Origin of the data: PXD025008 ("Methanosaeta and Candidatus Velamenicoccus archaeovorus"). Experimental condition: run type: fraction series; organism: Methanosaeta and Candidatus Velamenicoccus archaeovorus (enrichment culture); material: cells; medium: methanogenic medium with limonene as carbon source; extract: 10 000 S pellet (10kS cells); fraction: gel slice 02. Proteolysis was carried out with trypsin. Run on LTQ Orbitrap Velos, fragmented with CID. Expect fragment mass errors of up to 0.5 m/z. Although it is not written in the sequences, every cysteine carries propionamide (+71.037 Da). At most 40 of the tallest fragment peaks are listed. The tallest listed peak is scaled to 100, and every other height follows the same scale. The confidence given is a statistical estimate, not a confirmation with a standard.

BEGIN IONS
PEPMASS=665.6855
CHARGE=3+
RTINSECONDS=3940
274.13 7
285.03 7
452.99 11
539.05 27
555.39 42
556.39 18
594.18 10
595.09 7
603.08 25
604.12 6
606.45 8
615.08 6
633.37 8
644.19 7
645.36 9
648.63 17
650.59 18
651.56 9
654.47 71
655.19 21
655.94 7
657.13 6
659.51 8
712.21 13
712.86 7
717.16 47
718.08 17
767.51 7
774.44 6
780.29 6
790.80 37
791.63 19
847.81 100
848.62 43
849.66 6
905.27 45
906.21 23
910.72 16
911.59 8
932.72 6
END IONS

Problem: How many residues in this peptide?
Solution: Length: 17 residues.

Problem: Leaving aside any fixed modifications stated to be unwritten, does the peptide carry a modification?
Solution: No.

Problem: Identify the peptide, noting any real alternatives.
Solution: WDNFDLQTAHVIPALVR (confident)

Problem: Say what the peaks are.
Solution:
mz,ion
555.39,y5
767.51,y7
452.99,y8++
539.05,y10++
603.08,y11++
659.51,y12++
717.16,y13++
790.80,y14++
847.81,y15++
905.27,y16++
615.08,b10++
910.72,b16++
774.44,b6-NH3
650.59,y12-H2O++ or y6-H2O
712.21,b12-H2O++ or b12-NH3++
556.39,y5 M+1

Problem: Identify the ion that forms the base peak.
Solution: That's y15++ at m/z 847.81, in other words the last 15 residues (NFDLQTAHVIPALVR), charge 2+.

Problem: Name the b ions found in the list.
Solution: b10 and b16.

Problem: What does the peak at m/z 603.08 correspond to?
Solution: The ion at m/z 603.08 is y11++, corresponding to the last 11 residues (QTAHVIPALVR), charge 2+.

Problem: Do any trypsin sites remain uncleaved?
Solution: Zero.